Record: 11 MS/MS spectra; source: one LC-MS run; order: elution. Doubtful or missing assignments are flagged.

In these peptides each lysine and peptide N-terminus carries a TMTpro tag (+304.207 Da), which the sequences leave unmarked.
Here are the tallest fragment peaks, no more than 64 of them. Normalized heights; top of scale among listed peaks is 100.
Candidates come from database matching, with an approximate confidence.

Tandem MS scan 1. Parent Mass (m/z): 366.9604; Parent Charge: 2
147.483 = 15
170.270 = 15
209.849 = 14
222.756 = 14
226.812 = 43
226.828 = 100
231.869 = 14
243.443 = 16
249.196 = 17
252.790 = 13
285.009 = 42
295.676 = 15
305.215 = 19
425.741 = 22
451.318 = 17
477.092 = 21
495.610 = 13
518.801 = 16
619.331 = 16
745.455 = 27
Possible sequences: no confident match

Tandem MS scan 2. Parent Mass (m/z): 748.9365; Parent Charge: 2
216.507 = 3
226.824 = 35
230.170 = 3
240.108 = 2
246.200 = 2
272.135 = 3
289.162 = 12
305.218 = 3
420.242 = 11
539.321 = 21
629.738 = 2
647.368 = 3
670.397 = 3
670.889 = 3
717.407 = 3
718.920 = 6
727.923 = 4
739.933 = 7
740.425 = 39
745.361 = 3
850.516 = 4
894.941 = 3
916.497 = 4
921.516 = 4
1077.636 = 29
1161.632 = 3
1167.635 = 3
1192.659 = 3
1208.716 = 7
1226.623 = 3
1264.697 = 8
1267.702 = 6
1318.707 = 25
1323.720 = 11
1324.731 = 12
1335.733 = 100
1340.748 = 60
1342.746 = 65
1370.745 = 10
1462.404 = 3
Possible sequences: not identified

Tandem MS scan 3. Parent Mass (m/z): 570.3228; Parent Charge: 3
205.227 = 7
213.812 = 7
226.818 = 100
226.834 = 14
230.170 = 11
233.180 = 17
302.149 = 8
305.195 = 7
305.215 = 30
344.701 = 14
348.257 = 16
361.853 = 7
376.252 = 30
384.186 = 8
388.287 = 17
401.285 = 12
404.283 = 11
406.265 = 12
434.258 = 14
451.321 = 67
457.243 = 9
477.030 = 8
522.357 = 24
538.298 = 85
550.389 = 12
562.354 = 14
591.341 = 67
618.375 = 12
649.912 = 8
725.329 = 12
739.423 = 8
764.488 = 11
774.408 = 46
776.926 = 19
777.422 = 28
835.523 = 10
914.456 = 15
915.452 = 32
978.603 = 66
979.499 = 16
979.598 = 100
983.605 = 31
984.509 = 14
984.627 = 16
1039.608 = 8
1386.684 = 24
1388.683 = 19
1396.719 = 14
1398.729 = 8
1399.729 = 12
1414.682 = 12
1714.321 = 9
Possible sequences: unknown

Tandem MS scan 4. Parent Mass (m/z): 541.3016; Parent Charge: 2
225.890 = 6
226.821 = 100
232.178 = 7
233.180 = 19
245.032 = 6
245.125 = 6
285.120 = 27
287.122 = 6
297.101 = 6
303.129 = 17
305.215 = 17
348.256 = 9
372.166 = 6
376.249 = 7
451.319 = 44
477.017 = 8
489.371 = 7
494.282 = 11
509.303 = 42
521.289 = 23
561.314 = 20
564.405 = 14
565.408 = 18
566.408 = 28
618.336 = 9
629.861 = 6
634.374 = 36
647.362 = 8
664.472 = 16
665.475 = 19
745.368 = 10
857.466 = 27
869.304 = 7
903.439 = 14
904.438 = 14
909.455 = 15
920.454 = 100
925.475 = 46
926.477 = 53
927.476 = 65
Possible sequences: unassigned

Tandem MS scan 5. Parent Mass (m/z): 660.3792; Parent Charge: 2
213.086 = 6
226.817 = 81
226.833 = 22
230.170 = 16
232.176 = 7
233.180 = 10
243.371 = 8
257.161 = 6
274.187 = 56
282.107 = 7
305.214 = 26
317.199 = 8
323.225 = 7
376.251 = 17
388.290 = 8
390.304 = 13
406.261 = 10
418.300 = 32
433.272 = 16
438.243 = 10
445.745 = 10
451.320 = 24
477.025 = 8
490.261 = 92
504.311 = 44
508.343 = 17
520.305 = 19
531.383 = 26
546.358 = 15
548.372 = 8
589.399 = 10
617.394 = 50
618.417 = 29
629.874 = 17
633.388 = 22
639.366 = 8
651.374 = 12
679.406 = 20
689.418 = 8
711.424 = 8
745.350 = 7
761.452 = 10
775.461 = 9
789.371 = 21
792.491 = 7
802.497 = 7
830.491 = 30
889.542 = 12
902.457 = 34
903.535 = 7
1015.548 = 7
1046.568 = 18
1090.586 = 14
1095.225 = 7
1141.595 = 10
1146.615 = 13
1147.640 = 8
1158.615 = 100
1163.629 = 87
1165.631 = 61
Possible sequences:
1. LISPDSEVR, 55%
2. something else, 45%
Annotated peaks: y2-17 at 257.161, y2 at 274.187, cleaved tag at 305.214, a1 at 390.304, b1 at 418.300, y4 at 490.261, b2 at 531.383, b3 at 618.417, prec-18(2+) at 651.374, y7 at 789.371, a5 at 802.497, b5 at 830.491, y8 at 902.457, b7 at 1046.568

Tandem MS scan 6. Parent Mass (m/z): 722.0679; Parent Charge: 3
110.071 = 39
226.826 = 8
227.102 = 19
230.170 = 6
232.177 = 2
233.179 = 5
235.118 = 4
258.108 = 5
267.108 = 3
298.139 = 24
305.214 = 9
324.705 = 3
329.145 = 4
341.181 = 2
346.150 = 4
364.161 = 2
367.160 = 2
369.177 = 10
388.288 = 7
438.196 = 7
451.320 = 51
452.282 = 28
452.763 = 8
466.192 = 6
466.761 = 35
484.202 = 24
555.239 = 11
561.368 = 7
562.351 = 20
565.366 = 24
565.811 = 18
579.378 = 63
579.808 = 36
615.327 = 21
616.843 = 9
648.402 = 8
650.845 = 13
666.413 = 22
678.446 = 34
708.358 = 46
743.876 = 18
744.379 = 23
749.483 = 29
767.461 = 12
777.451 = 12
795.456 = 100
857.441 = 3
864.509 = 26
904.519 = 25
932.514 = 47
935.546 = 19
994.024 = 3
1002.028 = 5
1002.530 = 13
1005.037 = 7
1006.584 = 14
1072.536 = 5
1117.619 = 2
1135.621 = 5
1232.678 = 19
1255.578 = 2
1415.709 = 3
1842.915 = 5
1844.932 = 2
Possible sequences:
1. FITEHPEAADAVQK, 99%
Mass error: -0.1 ppm
Bonds covered: 13 of 13
Protein match: ABC transporter, membrane spanning protein (appC, Q6ML29)
Annotated peaks: imm H at 110.071, int PE at 227.102, int HP at 235.118, int AAD at 258.108, int EH at 267.108, int PEA at 298.139, cleaved tag at 305.214, int AADA at 329.145, int EHP-18 at 346.150, int EHP at 364.161, int PEAA at 369.177, y1 at 451.320, b1 at 452.282, b5(2+) at 466.761, int PEAAD at 484.202, int PEAADA at 555.239, y2-18 at 561.368, y2-17 at 562.351, b2 at 565.366, y2 at 579.378, b7(2+) at 579.808, b8(2+) at 615.327, y9(2+) at 616.843, b3-18 at 648.402, b9(2+) at 650.845, b3 at 666.413, y3 at 678.446, b10(2+) at 708.358, b11(2+) at 743.876, b11(2+) iso1 at 744.379, y4 at 749.483, a4 at 767.461, b4-18 at 777.451, b4 at 795.456, b13(2+) at 857.441, y5 at 864.509, a5 at 904.519, b5 at 932.514, y6 at 935.546, y7 at 1006.584, y8-18 at 1117.619, y8 at 1135.621, y9 at 1232.678, b10 at 1415.709

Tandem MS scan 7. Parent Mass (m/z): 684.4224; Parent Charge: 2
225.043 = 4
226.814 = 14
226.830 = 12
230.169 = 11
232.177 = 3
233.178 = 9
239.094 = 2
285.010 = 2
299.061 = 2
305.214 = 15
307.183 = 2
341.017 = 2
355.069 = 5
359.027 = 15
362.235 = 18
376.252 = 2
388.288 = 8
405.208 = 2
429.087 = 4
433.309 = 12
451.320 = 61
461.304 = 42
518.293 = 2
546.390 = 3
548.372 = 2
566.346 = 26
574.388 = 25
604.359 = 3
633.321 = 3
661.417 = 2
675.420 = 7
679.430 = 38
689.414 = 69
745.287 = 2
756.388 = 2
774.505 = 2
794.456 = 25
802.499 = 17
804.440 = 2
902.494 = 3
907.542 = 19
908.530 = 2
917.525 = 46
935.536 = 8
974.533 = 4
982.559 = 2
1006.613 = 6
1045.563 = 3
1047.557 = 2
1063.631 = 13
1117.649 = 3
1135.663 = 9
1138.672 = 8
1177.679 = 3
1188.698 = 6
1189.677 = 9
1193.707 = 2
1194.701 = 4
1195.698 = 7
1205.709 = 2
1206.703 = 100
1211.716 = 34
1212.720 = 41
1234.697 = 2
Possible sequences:
1. GVIDIDK, 95%
Mass error: -1.1 ppm
Bonds covered: 6 of 6
Protein match: Fructose-1,6-bisphosphatase (glpX, Q6MLT6)
Annotated peaks: cleaved tag at 305.214, b1 at 362.235, a2 at 433.309, y1 at 451.320, b2 at 461.304, a3 at 546.390, y2 at 566.346, b3 at 574.388, y3-18 at 661.417, prec-18(2+) at 675.420, y3 at 679.430, b4 at 689.414, a5 at 774.505, y4 at 794.456, b5 at 802.499, y5 at 907.542, b6 at 917.525, y6 at 1006.613

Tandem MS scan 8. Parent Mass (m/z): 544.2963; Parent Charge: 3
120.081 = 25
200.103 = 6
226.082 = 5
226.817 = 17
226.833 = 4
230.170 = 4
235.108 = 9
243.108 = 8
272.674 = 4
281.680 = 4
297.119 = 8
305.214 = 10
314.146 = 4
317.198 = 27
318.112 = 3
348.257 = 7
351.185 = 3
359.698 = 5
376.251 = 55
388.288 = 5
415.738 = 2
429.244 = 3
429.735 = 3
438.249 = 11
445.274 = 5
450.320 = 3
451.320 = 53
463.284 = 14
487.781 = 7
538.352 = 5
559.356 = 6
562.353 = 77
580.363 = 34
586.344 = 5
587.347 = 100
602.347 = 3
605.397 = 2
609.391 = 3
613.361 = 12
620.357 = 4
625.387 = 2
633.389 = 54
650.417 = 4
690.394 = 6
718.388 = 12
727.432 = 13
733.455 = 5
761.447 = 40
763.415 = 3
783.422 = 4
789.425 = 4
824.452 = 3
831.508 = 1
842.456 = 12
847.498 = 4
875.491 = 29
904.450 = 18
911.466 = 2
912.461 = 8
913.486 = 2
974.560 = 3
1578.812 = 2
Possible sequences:
1. APNMADFEK, 99%
Mass error: -0.7 ppm
Bonds covered: 7 of 8
Protein match: Penicillin G acylase (Bd2313, Q6MKS0)
Annotated peaks: imm F at 120.081, y2-18(2+) at 281.680, cleaved tag at 305.214, int MAD at 318.112, a1 at 348.257, b1 at 376.251, y1 at 451.320, a3 at 559.356, y2-18 at 562.353, y2 at 580.363, b3 at 587.347, a4 at 690.394, b4 at 718.388, y3 at 727.432, b5 at 789.425, y4-18 at 824.452, y4 at 842.456, b6 at 904.450

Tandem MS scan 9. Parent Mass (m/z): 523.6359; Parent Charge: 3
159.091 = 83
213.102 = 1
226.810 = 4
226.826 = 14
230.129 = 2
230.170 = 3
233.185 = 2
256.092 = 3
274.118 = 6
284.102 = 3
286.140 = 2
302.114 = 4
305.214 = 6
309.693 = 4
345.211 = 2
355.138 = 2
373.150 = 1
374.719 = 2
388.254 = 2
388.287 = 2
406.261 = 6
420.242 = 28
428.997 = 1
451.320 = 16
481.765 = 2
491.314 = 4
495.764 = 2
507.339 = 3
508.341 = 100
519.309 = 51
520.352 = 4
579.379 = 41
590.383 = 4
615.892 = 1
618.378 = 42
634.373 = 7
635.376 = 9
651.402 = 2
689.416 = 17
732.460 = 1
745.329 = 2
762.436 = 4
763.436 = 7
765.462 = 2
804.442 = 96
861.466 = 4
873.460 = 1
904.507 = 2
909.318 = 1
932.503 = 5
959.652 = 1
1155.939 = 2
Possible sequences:
1. DVVADWAGK, 99%
Mass error: +0.2 ppm
Bonds covered: 8 of 8
Protein match: MoaB/Mog domain-containing protein (B9G79_12755, A0A1Z3NA74)
Annotated peaks: imm W at 159.091, int DW-28 at 274.118, int VAD at 286.140, int DW at 302.114, cleaved tag at 305.214, int ADW at 373.150, y4-17(2+) at 374.719, b1 at 420.242, y1 at 451.320, a2 at 491.314, y2 at 508.341, b2 at 519.309, y3 at 579.379, a3 at 590.383, b3 at 618.378, b4 at 689.416, y4 at 765.462, b5 at 804.442

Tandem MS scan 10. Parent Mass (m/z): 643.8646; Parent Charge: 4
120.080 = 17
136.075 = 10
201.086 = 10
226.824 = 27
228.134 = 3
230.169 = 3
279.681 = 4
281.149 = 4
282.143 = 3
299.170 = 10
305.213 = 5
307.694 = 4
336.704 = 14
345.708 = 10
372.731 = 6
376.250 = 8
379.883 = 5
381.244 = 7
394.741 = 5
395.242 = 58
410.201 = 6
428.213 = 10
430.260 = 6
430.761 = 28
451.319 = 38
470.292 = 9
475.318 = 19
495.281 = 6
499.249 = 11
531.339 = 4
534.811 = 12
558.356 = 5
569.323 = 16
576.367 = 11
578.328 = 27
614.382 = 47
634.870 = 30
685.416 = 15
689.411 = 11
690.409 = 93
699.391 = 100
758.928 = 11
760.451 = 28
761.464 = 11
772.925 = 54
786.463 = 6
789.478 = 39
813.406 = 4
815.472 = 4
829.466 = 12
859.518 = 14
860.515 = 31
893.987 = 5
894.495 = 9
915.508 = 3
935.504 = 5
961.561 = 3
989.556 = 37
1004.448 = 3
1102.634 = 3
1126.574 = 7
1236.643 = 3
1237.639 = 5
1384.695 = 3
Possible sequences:
1. SDKESLEFLETAYK, 99%
Mass error: +1.5 ppm
Bonds covered: 11 of 13
Protein match: J domain-containing protein (Bd1136, Q6MNU7)
Annotated peaks: imm F at 120.080, imm Y at 136.075, cleaved tag at 305.213, y2(2+) at 307.694, y1 at 451.319, b3(2+) at 470.292, b4(2+) at 534.811, b5-18(2+) at 569.323, b5(2+) at 578.328, y2 at 614.382, b6(2+) at 634.870, y3 at 685.416, b7(2+) at 699.391, b8(2+) at 772.925, y4 at 786.463, b9(2+) at 829.466, b10(2+) at 893.987, b10(2+) iso1 at 894.495, y5 at 915.508, b11-18(2+) at 935.504

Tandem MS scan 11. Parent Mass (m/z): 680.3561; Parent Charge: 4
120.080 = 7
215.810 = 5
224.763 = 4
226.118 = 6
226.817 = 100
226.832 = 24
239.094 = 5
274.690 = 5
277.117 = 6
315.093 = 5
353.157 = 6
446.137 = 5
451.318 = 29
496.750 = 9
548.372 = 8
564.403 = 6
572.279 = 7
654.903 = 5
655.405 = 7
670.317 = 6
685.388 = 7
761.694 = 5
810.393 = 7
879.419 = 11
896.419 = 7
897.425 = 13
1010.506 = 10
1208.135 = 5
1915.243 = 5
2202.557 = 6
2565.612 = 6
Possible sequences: not identified

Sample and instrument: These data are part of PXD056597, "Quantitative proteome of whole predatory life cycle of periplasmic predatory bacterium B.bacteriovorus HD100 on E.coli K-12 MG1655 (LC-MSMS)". Sampled organism(s): Bdellovibrio bacteriovorus HD100. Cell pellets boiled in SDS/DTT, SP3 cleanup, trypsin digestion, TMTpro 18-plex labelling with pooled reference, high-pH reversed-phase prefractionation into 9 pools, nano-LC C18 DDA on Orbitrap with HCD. The proteins were cleaved with trypsin. Measured on Orbitrap Fusion Lumos.